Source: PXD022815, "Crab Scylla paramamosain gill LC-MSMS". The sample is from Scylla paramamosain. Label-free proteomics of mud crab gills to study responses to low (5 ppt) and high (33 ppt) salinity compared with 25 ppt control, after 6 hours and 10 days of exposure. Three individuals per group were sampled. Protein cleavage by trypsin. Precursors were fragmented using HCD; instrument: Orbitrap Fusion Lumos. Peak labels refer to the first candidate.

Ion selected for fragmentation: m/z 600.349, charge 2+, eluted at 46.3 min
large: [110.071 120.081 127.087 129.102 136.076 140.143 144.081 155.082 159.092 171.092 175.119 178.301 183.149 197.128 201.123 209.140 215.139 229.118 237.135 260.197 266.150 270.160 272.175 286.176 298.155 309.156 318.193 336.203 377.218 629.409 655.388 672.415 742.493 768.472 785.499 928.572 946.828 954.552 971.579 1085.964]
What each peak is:
ion	m/z
y1	175.119
y5	672.415
y6	785.499
y7	971.579
b2	229.118
y5-NH3	655.388
y6-NH3	768.472
y7-NH3	954.552
a2	201.123
imm. W	159.092
Putative peptide: VEWLNK[Carbamyl]IVR
How sure: fairly confident, 90%
Theoretical neutral mass: 1198.6822 Da
Share of listed intensity explained: 26%
Bond coverage: 4 of 8
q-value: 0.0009
Source protein: Uncharacterized protein (O3P69_012187, A0AAW0TEE9)
Location: 210-218
Protein's organism: Scylla paramamosain
Order taken from the database: V1-E2, N5-V8